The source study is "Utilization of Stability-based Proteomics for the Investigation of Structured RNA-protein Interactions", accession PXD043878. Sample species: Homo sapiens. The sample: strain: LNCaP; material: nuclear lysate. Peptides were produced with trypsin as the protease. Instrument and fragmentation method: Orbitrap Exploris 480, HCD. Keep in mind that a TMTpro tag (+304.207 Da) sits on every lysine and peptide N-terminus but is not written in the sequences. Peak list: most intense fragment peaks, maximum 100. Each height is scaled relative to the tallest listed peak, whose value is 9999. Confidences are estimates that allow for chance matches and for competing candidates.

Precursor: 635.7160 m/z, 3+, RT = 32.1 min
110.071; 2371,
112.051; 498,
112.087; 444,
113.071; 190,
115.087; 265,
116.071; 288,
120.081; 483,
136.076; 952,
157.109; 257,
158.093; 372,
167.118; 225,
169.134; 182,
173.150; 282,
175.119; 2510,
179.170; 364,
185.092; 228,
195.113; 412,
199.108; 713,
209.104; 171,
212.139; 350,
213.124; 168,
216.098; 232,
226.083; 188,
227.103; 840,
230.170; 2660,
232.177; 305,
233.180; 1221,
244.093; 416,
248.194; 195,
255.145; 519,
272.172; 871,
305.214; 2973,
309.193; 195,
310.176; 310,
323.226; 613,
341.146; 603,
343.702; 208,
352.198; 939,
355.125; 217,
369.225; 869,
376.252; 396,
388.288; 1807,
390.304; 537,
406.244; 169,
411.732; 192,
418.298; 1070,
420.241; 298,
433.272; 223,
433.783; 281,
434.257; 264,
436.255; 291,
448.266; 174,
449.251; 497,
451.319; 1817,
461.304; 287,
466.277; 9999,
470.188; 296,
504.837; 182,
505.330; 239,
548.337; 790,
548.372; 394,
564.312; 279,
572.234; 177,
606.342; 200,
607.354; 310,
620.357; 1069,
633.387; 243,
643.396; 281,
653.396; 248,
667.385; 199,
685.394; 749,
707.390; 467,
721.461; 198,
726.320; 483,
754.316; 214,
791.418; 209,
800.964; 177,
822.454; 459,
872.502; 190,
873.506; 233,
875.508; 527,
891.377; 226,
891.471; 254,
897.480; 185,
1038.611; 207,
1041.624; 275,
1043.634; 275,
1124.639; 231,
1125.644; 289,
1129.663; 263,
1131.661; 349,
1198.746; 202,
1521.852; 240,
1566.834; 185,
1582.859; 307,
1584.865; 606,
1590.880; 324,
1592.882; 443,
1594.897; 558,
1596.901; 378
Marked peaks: 451.319 [y1] | 1198.746 [y5] | 643.396 [y6++] | 418.298 [b1] | 505.330 [b2] | 620.357 [b3] | 707.390 [b4] | 891.471 [b6] | 390.304 [a1] | 305.214 [whole tag]
Match: LSDSPSMKK
Reliability: 90%
Alternative assignments: -
Bond coverage: 6 of 8; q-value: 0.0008; Species: Homo sapiens; Precursor neutral mass: 1904.126 Da; Stretches of unproven order: P5-S6, M7-K8